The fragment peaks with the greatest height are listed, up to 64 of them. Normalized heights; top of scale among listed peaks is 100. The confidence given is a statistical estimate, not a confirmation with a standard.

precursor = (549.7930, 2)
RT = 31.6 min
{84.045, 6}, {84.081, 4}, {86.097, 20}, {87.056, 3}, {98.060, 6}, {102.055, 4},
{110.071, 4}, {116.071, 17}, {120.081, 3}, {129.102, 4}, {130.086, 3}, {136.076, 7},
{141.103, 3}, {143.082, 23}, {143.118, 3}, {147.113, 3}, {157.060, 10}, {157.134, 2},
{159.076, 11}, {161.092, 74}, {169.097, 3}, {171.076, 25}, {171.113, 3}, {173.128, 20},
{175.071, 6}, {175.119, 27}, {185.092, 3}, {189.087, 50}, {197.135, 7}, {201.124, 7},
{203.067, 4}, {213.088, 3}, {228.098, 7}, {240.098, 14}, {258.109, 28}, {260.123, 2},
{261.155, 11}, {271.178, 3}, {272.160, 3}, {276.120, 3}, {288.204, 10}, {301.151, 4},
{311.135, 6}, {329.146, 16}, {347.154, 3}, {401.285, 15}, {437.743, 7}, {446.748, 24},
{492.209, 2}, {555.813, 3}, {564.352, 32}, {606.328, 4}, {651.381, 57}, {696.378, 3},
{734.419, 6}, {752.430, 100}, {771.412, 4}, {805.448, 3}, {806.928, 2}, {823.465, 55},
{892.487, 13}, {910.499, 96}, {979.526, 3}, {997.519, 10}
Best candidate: TSSATSYILR, very high
PTMs: none | Chemical formula: C47H79N13O17 | Monoisotopic mass: 1097.5717 Da | Mass error: -0.2 ppm | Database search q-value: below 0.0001 | Taxon: Sordaria macrospora | Neutral mass: 1097.571 Da | Order not fixed by the main ion series: none
Fragment matches: imm. L/I at 86.10 | imm. Y at 136.08 | SS-H2O internal at 157.06 | SA internal at 159.08 | a2 at 161.09 | b2-H2O at 171.08 | SS internal at 175.07 | y1 at 175.12 | b2 at 189.09 | b3-H2O at 258.11 | SAT internal at 260.12 | y2-NH3 at 271.18 | b3 at 276.12 | y2 at 288.20 | b4-H2O at 329.15 | b4 at 347.15 | y3 at 401.29 | y8-H2O++ at 446.75 | y4 at 564.35 | y5 at 651.38 | y6-H2O at 734.42 | y6 at 752.43 | y7-H2O at 805.45 | y7 at 823.47 | y8-H2O at 892.49 | y8 at 910.50 | y9-H2O at 979.53 | y9 at 997.52

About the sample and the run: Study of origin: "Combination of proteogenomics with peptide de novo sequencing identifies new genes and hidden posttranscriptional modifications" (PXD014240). The sample was prepared from Sordaria macrospora. Sample details: strain: R19027 (wild type); genotype: wild type; genome: PRJNA391581; material: mycelium; time: 7 days; medium: BMM liquid medium; method: trypsin digestion, pH 8. The peptides result from digestion with trypsin.